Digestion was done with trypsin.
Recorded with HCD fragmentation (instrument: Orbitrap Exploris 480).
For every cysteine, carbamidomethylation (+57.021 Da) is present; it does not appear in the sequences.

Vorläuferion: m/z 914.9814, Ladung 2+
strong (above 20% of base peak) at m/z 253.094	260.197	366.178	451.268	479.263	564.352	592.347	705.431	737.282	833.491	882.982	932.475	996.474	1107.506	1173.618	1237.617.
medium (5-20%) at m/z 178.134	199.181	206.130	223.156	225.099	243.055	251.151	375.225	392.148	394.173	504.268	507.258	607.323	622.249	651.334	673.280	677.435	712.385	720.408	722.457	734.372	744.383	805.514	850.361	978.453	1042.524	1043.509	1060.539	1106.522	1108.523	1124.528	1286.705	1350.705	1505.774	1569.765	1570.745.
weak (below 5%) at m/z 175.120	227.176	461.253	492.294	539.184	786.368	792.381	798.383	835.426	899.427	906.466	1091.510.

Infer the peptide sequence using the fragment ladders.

The uncharged mass of the precursor at m/z 914.9814 (2+) is 1827.948 Da.

y ions, from the C-terminus, starting at water plus a proton (19.018):
y2 260.197: +241.179 = perhaps K + L/I (order unknown)
y3 375.225: +115.028 = D
y4 504.268: +129.043 = E
y5 651.334: +147.066 = F
y7 899.427: +248.093 = perhaps M(+15.99) + T (order unknown)
y8 996.474: +97.047 = P
y9 1124.528: +128.054 = Q
y10 1237.617: +113.089 = L/I
y11 1350.705: +113.088 = L/I
Step from the final y ion to the whole peptide (MH+): 478.25 = residues not identified by this step

Reading the b ions from the N-terminus, with a proton (1.007) as the start:
b2 227.176: +226.169 = a mass that would fit L/I + L/I
b4 479.263: +252.087 = perhaps D + H (order unknown)
b5 592.347: +113.084 = L/I
b6 705.431: +113.084 = L/I
b7 833.491: +128.060 = Q
b(n) 1569.765: +736.274 = residues not identified by this step
Gap from the last b ion to MH+ - H2O: 241.18 = perhaps K + L/I (order unknown)

Combined: [gap 226.169][gap 252.087]LLQP[gap 248.093]FED[gap 241.179]. These steps give only the mass of each gap. L stands for leucine or isoleucine, which have the same mass.

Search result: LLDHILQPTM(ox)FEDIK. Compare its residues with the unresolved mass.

LL accounts for the 226.169 gap (calc. 226.168).
DH accounts for the 252.087 gap (calc. 252.086).
TM(ox) accounts for the 248.093 gap (calc. 248.083).
IK accounts for the 241.179 gap (calc. 241.179).
Total: 1827.944 Da calculated, 1827.948 Da from the precursor.

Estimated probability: 99%
Assignments:
| m/z | ion |
|---|---|
| 260.197 | y2 |
| 375.225 | y3 |
| 504.268 | y4 |
| 651.334 | y5 |
| 899.427 | y7 |
| 996.474 | y8 |
| 1124.528 | y9 |
| 1237.617 | y10 |
| 1350.705 | y11 |
| 744.383 | y12(2+) |
| 227.176 | b2 |
| 479.263 | b4 |
| 592.347 | b5 |
| 705.431 | b6 |
| 833.491 | b7 |
| 1569.765 | b13 |
| 734.372 | y6-CH4SO |
| 835.426 | y7-CH4SO |
| 932.475 | y8-CH4SO |
| 1060.539 | y9-CH4SO |
| 1106.522 | y9-H2O |
| 1107.506 | y9-NH3 |
| 1173.618 | y10-CH4SO |
| 1286.705 | y11-CH4SO |
| 712.385 | y12-CH4SO(2+) |
| 461.253 | b4-H2O |
| 1505.774 | b13-CH4SO |
| 199.181 | a2 |
| 451.268 | a4 |
| 564.352 | a5 |
| 677.435 | a6 |
| 882.982 | parent-CH4SO(2+) |
| 906.466 | parent-NH3(2+) |
| 223.156 | internal HI-CO |
| 225.099 | internal DH-CO |
| 251.151 | internal HI |
| 253.094 | internal DH |
| 366.178 | internal LDH |
| 392.148 | internal FED |
| 492.294 | internal HILQ |
| 539.184 | internal M(ox)FED |
| 737.282 | internal PTM(ox)FED |